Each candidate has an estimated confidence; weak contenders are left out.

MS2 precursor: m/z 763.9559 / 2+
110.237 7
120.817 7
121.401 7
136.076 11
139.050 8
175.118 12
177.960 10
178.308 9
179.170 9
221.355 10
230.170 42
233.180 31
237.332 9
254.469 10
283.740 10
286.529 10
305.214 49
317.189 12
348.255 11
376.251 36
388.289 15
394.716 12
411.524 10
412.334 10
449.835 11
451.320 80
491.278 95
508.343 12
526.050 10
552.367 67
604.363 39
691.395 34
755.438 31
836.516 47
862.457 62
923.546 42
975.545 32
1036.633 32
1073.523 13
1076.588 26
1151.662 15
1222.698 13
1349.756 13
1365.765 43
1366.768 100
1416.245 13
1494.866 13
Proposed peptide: [+304.2071]-ADISGNITK[+304.2071] (0.99)
Modifications: a TMTpro tag on the N-terminus and a TMTpro tag on K9; Elemental formula: C54[13C]14H117N13[15N]4O21; Monoisotopic mass: 1525.8961 Da; Bonds covered: 7 of 8; From protein: Glycolipid transfer protein (Gltp, Q9JL62); Measured neutral mass: 1525.897 Da; Order not shown by the fragments: G5-N6
Assigned peaks: 305.21 = tag ion, 348.26 = a1, 376.25 = b1, 451.32 = y1, 491.28 = b2, 552.37 = y2, 604.36 = b3, 691.40 = b4, 755.44 = precursor-NH3^2, 836.52 = y5, 862.46 = b6, 923.55 = y6, 975.55 = b7, 1036.63 = y7, 1076.59 = b8, 1151.66 = y8

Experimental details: Biological source: Mus musculus. Sample conditions: strain: C57BL/6J; genotype: wild type; mixed in run: ages 6, 15, 24 and 30 months. Digestion enzyme: trypsin. Measured on Orbitrap Fusion Lumos.